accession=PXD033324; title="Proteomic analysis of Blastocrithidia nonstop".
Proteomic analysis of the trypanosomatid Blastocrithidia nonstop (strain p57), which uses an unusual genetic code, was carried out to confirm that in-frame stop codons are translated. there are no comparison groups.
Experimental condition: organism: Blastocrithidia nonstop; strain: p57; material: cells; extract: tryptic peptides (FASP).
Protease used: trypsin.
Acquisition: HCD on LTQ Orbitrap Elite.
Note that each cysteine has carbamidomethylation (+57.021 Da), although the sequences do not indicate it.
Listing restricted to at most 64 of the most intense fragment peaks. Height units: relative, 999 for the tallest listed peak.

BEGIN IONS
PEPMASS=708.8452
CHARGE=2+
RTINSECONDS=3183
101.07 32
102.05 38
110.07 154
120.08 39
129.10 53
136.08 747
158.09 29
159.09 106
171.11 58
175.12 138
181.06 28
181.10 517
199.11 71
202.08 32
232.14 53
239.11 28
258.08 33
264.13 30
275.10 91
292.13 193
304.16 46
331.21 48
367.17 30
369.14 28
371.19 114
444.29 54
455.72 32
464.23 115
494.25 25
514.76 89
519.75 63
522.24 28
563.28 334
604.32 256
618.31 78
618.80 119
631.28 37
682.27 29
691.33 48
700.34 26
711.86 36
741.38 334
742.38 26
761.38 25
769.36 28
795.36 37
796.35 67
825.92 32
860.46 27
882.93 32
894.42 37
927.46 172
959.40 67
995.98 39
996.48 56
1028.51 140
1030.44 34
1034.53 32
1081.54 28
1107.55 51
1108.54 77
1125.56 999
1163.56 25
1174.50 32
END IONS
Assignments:
- y1 +R, 175.12
- y2 +G, 232.14
- y3 +V, 331.21
- y4 +I, 444.29
- y5 +C, 604.32
- y6 +H, 741.38
- y6 2+, 371.19
- y7 +W, 927.46
- y7 2+, 464.23
- y8 +T, 1028.51
- y8 2+, 514.76
- y9 +P, 1125.56
- y9 2+, 563.28
- b2 +YQ, 292.13
- y1-NH3, 158.09
- y7-NH3 2+, 455.72
- y9-H2O, 1107.55
- y9-NH3, 1108.54
- y10-H2O 2+, 618.31
- y10-NH3 2+, 618.80
- b2-NH3, 275.10
- b6-H2O, 795.36
- b6-NH3, 796.35
- a2, 264.13
- internal PT-CO, 171.11
- internal PT-H2O, 181.10
- internal PT, 199.11
- internal PTWH, 522.24
- internal PTWHC, 682.27
- imm Q, 101.07
- imm H, 110.07
- imm Y, 136.08
- imm W, 159.09
ID: YQPTWHCIVGR
Probability: 0.99
Chemical formula: C64H93N19O16S; Precursor mass error: -0.7 ppm; Bonds covered: 9 of 10; Order taken from the database: Y1-Q2